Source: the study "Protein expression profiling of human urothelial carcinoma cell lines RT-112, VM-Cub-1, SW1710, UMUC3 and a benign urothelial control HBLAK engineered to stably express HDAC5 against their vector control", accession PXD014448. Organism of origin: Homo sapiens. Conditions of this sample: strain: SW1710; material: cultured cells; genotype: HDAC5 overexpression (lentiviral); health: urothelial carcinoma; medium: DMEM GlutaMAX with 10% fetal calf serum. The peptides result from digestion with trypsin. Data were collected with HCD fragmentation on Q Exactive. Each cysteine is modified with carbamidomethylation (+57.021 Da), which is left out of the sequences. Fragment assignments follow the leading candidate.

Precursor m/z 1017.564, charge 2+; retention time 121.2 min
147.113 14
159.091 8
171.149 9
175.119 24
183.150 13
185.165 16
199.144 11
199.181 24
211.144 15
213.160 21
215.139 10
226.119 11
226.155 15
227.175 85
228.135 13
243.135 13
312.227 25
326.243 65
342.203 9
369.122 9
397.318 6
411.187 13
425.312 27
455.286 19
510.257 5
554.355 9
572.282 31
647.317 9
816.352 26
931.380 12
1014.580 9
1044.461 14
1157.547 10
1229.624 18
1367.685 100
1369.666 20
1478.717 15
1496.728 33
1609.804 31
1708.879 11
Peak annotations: y11 = 1367.685, b2 = 227.175, b3 = 326.243, y12 = 1496.728, y4 = 572.282, y13 = 1609.804, b4 = 425.312, y6 = 816.352, int LVV = 312.227, a2 = 199.181, y1 = 175.119, int LV = 213.160, int LLID = 455.286, int LV-CO = 185.165, y12-H2O = 1478.717, int PL = 211.144, y8 = 1044.461, int IE = 243.135, int PL-CO = 183.150, y7 = 931.380, y14 = 1708.879, int VV = 199.144, int IE-CO = 215.139, y9 = 1157.547, int VIE = 342.203, int VV-CO = 171.149, a4 = 397.318
Peptide matches:
* ILVVIEPLLIDEDYYAR (0.99)
PTMs: none
Formula: C96H152N20O28
Calculated monoisotopic mass: 2033.1085 Da
Bonds covered: 11 of 16
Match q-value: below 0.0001
Protein: Splicing factor 3B subunit 1 (SF3B1, O75533)
Order taken from the database: P7-L8, E12-D13, Y14-A16